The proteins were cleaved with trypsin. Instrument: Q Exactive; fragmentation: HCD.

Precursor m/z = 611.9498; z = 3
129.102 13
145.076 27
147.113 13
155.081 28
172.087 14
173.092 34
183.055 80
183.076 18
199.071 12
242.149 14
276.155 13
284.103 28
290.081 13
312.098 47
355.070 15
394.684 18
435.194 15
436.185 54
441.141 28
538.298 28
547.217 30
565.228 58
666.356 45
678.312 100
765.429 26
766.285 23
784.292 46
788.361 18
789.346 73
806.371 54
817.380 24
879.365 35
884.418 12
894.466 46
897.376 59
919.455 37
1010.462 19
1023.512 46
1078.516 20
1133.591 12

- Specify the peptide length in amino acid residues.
  The peptide has 15 residues.

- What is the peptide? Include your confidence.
  EASEM[Oxidation]HTLLQLEC[Carbamidomethyl]EK [99%]

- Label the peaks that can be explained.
  129.10: y1-H2O, 147.11: y1, 173.09: a2, 183.08: b2-H2O, 242.15: int(LQ), 276.16: y2, 290.08: int(EC[Carbamidomethyl]), 394.68: y6-H2O 2+, 436.19: y3, 547.22: y4-H2O, 565.23: y4, 678.31: y5, 784.29: b7-H2O, 788.36: y6-H2O, 789.35: y6-NH3, 806.37: y6, 817.38: y13 2+, 897.38: b8-H2O, 919.46: y7, 1010.46: b9-H2O, 1133.59: y9

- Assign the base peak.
  At m/z 678.312 the ion is y5, which denotes the last 5 residues (LECEK), charge 1+.